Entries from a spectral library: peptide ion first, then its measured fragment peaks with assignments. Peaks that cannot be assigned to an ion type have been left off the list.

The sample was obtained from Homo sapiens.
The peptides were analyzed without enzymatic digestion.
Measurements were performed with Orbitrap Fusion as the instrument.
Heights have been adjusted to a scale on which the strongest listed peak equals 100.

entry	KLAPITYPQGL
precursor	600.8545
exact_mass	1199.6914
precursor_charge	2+
#mz|Height|Ion
86.096|4|immonium L/I
132.102|3|y1
136.076|4|immonium Y
183.149|2|internal PI-CO
189.124|7|y2
198.124|1|internal PQ-CO
211.144|2|internal PI
226.119|8|internal PQ
283.141|2|internal PQG
294.182|3|internal PIT-H2O
295.213|2|b3-H2O
299.172|2|y3-H2O
312.192|3|internal PIT
313.224|8|b3
317.182|1|y3
397.209|6|y4-NH3
414.235|20|y4
475.256|3|internal PITY
523.361|7|b5
577.299|7|y5
592.344|2|p-NH3++
606.398|3|b6-H2O
624.408|9|b6
678.345|4|y6
759.476|2|a7
769.462|3|b7-H2O
787.471|32|b7
884.519|2|b8
888.482|12|y8
959.520|2|y9
1012.582|23|b9
1069.604|10|b10
1200.700|100|p
Estimated confidence: 99%

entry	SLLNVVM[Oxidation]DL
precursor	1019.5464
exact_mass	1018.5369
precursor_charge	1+
#mz|Height|Ion
173.128|99|a2
186.123|42|internal NV-CO
201.123|100|b2
214.118|32|internal NV
227.175|26|internal LL
228.134|53|internal LN
247.110|25|internal VM[Oxidation]
263.069|41|internal M[Oxidation]D
313.186|23|internal NVV
314.208|32|b3
327.202|30|internal LNV
362.138|22|internal VM[Oxidation]D
394.165|49|y3
410.241|25|b4-H2O
428.250|60|b4
493.234|43|y4
499.323|30|a5
509.307|24|b5-H2O
510.293|52|b5-NH3
527.319|90|b5
609.358|20|b6-NH3
626.385|83|b6
706.345|27|y6
773.422|76|b7
888.452|95|b8
955.549|42|p-CH4SO
1001.532|79|p-H2O
Estimated confidence: 99%

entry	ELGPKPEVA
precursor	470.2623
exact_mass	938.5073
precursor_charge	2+
#mz|Height|Ion
84.044|6|immonium E-H2O
84.081|14|immonium K-NH3
86.097|27|immonium L/I
90.055|32|y1
102.055|7|a1
127.087|7|internal GP-CO
155.082|9|internal GP
171.113|5|y2-H2O
189.124|11|y2
215.140|35|a2
225.124|11|b2-H2O
226.155|16|internal PK
227.103|13|internal PE
229.118|4|internal EV
243.135|8|b2
283.177|11|internal GPK
326.173|10|internal PEV
367.198|5|b7-H2O++
415.219|9|y4
416.733|10|b8-H2O++
452.253|5|internal PKPE
507.295|4|b5-H2O
551.321|5|internal PKPEV
640.368|7|y6
697.389|51|y7
733.390|100|b7-H2O
751.402|43|b7
832.458|52|b8-H2O
850.471|62|b8
939.516|66|p
Estimated confidence: 99%

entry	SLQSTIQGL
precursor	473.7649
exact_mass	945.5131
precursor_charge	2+
#mz|Height|Ion
84.043|23|immonium Q-NH3
86.096|100|immonium L/I
101.071|36|immonium Q
132.102|43|y1
173.129|50|a2
189.124|76|y2
201.124|20|b2
242.150|12|internal LQ
299.172|21|y3-H2O
300.156|9|y3-NH3
317.182|27|y3
329.182|23|b3
416.215|8|b4
499.252|22|b5-H2O
517.263|12|b5
612.336|32|b6-H2O
618.347|16|y6
630.347|24|b6
740.388|9|b7-H2O
746.406|10|y7
758.404|32|b7
815.426|24|b8
Estimated confidence: 99%